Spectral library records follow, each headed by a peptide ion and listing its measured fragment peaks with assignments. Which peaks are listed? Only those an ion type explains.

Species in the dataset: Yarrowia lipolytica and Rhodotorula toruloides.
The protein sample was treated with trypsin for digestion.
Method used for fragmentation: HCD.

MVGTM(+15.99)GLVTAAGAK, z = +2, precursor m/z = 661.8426
147.111 8 y1+
203.120 99 a2+
231.115 33 b2+
275.171 15 y3+
288.136 12 b3+
318.149 9 int(M(+15.99)GL)
346.208 17 y4+
417.245 11 y5+
435.757 10 y10-CH4SO++
467.755 20 y10++
518.210 12 b5-H2O+
518.289 51 y6+
537.784 52 y12-H2O++
546.790 9 y12++
596.320 22 y13++
617.363 57 y7+
652.837 17 prec-H2O++
730.447 13 y8+
787.466 87 y9+
934.495 30 y10+
1028.571 37 y12-CH4SO+
1035.553 10 y11+
1092.569 100 y12+
1191.627 9 y13+
Estimated probability: 99%